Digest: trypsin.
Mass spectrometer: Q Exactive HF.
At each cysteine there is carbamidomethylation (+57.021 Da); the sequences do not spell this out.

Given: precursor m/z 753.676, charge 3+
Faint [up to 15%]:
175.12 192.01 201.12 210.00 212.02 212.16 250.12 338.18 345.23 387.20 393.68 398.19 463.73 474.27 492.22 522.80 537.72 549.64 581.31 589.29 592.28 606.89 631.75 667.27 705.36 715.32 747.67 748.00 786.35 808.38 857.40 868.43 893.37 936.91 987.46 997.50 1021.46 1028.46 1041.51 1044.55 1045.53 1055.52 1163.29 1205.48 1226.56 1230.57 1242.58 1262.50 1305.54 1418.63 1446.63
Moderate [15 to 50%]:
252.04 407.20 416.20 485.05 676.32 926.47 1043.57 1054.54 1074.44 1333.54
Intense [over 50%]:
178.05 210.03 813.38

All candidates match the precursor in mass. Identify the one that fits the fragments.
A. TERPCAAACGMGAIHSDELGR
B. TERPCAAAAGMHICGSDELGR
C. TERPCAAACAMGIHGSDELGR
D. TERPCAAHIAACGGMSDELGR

Candidate A: TERPCAAACGMGAIHSDELGR. Ion matches (b and y): 28 for A, 13 for B, 14 for C and 12 for D.

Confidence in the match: 99%
Annotated peaks: y7 at 813.38, y6 at 676.32, y7++ at 407.20, y8 at 926.47, y10 at 1054.54, b10 at 1074.44, b13 at 1333.54, b8 at 857.40, b14 at 1446.63, y1 at 175.12, b12++ at 631.75, y4 at 474.27, b7 at 786.35, y8++ at 463.73, a14 at 1418.63, a13 at 1305.54, b10++ at 537.72, y9 at 997.50, b6 at 715.32, y5 at 589.29, y18++ at 936.91, b17++ at 893.37, prec-NH3+++ at 748.00, b13++ at 667.27, y3 at 345.23, y12 at 1242.58, b12 at 1262.50, b11 at 1205.48, prec-H2O+++ at 747.67, y7-H2O++ at 398.19, b3 at 387.20, b7++ at 393.68, y16++ at 808.38, int(IHS) at 338.18